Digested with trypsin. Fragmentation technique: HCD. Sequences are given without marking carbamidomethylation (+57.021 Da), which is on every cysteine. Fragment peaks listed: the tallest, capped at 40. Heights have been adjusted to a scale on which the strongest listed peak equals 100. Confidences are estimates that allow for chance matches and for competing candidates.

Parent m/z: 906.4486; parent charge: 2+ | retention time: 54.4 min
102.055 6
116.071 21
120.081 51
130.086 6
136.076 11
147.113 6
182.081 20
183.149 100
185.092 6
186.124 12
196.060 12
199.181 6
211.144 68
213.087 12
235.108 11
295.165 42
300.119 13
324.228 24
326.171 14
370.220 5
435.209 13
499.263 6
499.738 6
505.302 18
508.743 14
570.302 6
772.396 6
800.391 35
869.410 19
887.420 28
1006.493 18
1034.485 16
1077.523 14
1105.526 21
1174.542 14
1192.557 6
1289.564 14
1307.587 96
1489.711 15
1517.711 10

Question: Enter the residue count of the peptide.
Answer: Its length is 16 residues.

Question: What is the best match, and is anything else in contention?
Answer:
1) NVREATESFASDPILY (0.99)

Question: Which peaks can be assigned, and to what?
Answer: 183.149 -> int. PI-CO | 1307.587 -> b12+ | 211.144 -> int. PI | 120.081 -> imm. F | 295.165 -> y2+ | 800.391 -> b7+ | 887.420 -> b8+ | 324.228 -> int. PIL | 1105.526 -> b10+ | 182.081 -> y1+ | 869.410 -> b8-H2O+ | 1006.493 -> a9+ | 505.302 -> y4+ | 1034.485 -> b9+ | 508.743 -> b9-H2O++ | 326.171 -> int. DPI | 1174.542 -> b11-H2O+ | 300.119 -> int. SDP | 435.209 -> b8-H2O++ | 213.087 -> int. DP | 186.124 -> a2+ | 136.076 -> imm. Y | 235.108 -> int. SF | 1517.711 -> b14+ | 570.302 -> b5+ | 1192.557 -> b11+ | 772.396 -> a7+ | 102.055 -> imm. E | 185.092 -> int. DP-CO | 499.263 -> b4+ | 370.220 -> b3+